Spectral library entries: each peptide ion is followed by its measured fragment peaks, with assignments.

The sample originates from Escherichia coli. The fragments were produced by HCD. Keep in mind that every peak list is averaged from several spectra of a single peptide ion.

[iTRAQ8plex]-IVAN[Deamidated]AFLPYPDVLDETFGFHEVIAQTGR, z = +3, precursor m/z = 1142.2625
102.056 <144> <imm(E)>; 110.072 <542> <imm(H)>
136.077 <261> <imm(Y)>; 139.088 <146>
141.104 <153>; 143.102 <157>
145.101 <331>; 145.111 <126>
147.110 <266>; 149.118 <192>
159.093 <164>; 166.103 <182>
175.121 <268> <y1+>; 199.109 <164>
201.184 <519>; 205.191 <149>
213.088 <535> <int PD>; 219.195 <451>
233.130 <329> <int PY-CO>; 259.096 <281>
261.102 <137>; 261.126 <265> <int PY>
284.162 <201>; 305.211 <385> <cleaved tag>
312.158 <476> <int PDV>; 323.222 <282>
333.191 <164> <y3+>; 390.304 <168> <a1+>
418.297 <1000> <b1+>; 425.243 <151> <int PDVL>
451.319 <338>; 473.205 <144> <int PYPD>
505.776 <177> <y9++>; 532.288 <326> <y5+>
540.271 <151> <int PDVLD>; 548.371 <189>
588.402 <351> <b3+>; 645.375 <255> <y6+>
657.424 <225>; 703.432 <474> <b4+>
744.442 <245> <y7+>; 753.360 <128>
774.471 <500> <b5+>; 800.380 <122>
873.484 <242> <y8+>; 921.542 <438> <b6+>
1010.547 <358> <y9+>; 1011.535 <134> <y9+ isotope>
1034.625 <646> <b7+>; 1066.011 <186> <y19++>
1066.528 <121> <y19++ isotope>; 1157.603 <135> <y10+>
1214.634 <400> <y11+>; 1254.667 <107>
1294.723 <155> <b9+>; 1361.702 <238> <y12+>
1462.725 <146> <y13+>; 1463.733 <156> <y13+ isotope>
1591.771 <209> <y14+>; 1706.847 <233> <y15+>
1707.813 <142>; 1819.843 <159>
1820.908 <114>; 2132.013 <184>
Probability correct: 0.99

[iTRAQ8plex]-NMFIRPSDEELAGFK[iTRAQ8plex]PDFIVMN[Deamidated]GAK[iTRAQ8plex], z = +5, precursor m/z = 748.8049
101.072 <121>; 102.056 <156> <imm(E)>
104.054 <632> <imm(M)>; 110.072 <359>
129.103 <122>; 136.077 <200>
139.087 <172>; 141.094 <134>
141.103 <201>; 143.102 <281>
145.101 <308>; 145.111 <184>
147.109 <269>; 149.117 <192>
155.119 <142>; 159.093 <132>
163.112 <134>; 166.103 <109>
173.057 <141> <int N[Deamidated]G>; 175.120 <151>
185.094 <157> <int PS>; 188.112 <96>
201.184 <854>; 203.122 <151>
203.185 <222>; 205.191 <245>
213.088 <802> <int PD>; 219.195 <805>
221.195 <206>; 223.202 <228>
305.211 <421> <cleaved tag>; 323.223 <173>
332.163 <163>; 360.158 <532> <int PDF>
388.285 <114>; 413.227 <161> <y5++>
419.256 <160> <b1+>; 445.249 <115>
451.318 <1000> <y1+>; 473.243 <129> <int PDFI>
522.357 <277> <y2+>; 579.378 <575> <y3+>
633.336 <278> <b8++>; 637.400 <135> <int GFK[iTRAQ8plex]>
689.909 <100>; 694.406 <897> <y4+>
697.857 <193> <b9++>; 700.394 <115>
762.380 <744> <b10++>; 772.764 <141>
782.095 <992> <b15+++>; 807.432 <108>
818.923 <297> <b11++>; 825.447 <417> <y5+>
852.788 <512> <b17+++>; 854.444 <212> <b12++>
882.953 <313> <b13++>; 892.479 <111>
901.813 <359> <b18+++>; 924.515 <114> <y6+>
930.178 <116>; 939.512 <277> <b19+++>
956.489 <111> <b14++>; 965.003 <111>
Probability correct: 0.99

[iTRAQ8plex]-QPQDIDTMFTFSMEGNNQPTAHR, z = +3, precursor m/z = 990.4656
103.055 <33>; 104.054 <226> <imm(M)>
110.072 <162> <imm(H)>; 139.087 <48>
141.094 <47>; 141.103 <37>
143.100 <78>; 145.101 <69>
145.111 <41>; 147.109 <64>
149.117 <45>; 163.112 <31>
166.102 <86>; 175.120 <258> <y1+>
201.184 <97>; 203.185 <31>
205.192 <42>; 217.083 <37> <int DT>
219.194 <89>; 221.130 <67> <int FT-CO>
221.195 <36>; 226.120 <62> <int PQ>
231.114 <37> <int FT-H2O>; 249.124 <75> <int FT>
274.189 <62>; 305.211 <91> <cleaved tag>
312.181 <106> <y2+>; 318.147 <33>
323.222 <58>; 341.147 <135> <int PQD>
383.217 <53> <y3+>; 405.275 <73> <a1+>
432.269 <50>; 433.271 <1000> <b1+>
451.317 <71>; 454.235 <39> <int PQDI>
484.267 <30> <y4+>; 551.791 <133>
564.292 <48> <y5-NH3+>; 569.260 <95> <int PQDID>
581.319 <327> <y5+>; 658.388 <47> <b3+>
670.312 <37> <int PQDIDT>; 709.378 <47> <y6+>
773.411 <124> <b4+>; 823.422 <54> <y7+>
886.497 <77> <b5+>; 937.468 <45> <y8+>
977.464 <29> <y9-NH3+>; 994.487 <205> <y9+>
1001.524 <94> <b6+>; 1084.563 <88> <b7-H2O+>
1102.571 <129> <b7+>; 1106.508 <43> <y10-NH3+>
1123.531 <139> <y10+>; 1233.615 <108> <b8+>
1254.575 <98> <y11+>; 1324.584 <31> <y12-NH3+>
1325.583 <33> <y12-NH3+ isotope>; 1341.606 <154> <y12+>
1380.672 <29> <b9+>; 1488.676 <83> <y13+>
1589.714 <70> <y14+>; 1736.794 <35> <y15+>
Probability correct: 0.99